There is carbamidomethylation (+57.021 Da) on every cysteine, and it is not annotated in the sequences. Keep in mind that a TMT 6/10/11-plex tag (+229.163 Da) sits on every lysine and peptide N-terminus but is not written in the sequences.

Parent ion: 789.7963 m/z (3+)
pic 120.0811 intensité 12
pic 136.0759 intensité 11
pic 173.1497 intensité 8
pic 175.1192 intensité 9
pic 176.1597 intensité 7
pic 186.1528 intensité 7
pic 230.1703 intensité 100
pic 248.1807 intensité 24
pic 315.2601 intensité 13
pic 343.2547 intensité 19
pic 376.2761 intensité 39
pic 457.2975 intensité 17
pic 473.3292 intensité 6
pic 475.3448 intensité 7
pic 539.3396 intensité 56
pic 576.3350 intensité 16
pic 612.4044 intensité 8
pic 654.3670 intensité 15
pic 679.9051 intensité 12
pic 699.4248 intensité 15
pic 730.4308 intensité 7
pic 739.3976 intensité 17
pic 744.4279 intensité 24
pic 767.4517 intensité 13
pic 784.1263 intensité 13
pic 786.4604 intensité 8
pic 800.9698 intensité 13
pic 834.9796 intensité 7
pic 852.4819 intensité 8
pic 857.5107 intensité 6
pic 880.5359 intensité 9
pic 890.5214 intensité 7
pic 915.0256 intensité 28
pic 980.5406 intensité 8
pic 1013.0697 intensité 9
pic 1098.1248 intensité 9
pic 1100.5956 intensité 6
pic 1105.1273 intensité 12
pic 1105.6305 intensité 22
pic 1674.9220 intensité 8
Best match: LNLESSKQELIDYK
ID confidence: 99%
Modifications: only the fixed ones; Chemical formula: C98[13C]12H182N21[15N]3O32; Explained intensity: 67%; Bond coverage: 10 of 13; Organism: Homo sapiens; Neutral mass: 2366.367 Da
Annotation:
m/z 136.0759: immonium Y
m/z 230.1703: tag ion
m/z 315.2601: a1
m/z 343.2547: b1
m/z 376.2761: y1
m/z 457.2975: b2
m/z 539.3396: y2
m/z 654.3670: y3
m/z 679.9051: b8++
m/z 699.4248: b4
m/z 744.4279: b9++
m/z 767.4517: y4
m/z 784.1263: p-NH3+++
m/z 786.4604: b5
m/z 800.9698: b10++
m/z 834.9796: y10++
m/z 857.5107: b11++
m/z 880.5359: y5
m/z 915.0256: b12++
m/z 1013.0697: y13++

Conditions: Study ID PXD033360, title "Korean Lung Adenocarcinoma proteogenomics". Biological source: Homo sapiens. Sample conditions: material: lung tissue; clinical group: never-smoker lung adenocarcinoma without EGFR or ALK alteration; extract: tryptic peptides, high-pH reversed-phase fraction, global proteome; fraction: 7. Enzyme: trypsin. Measured on Q Exactive (HCD).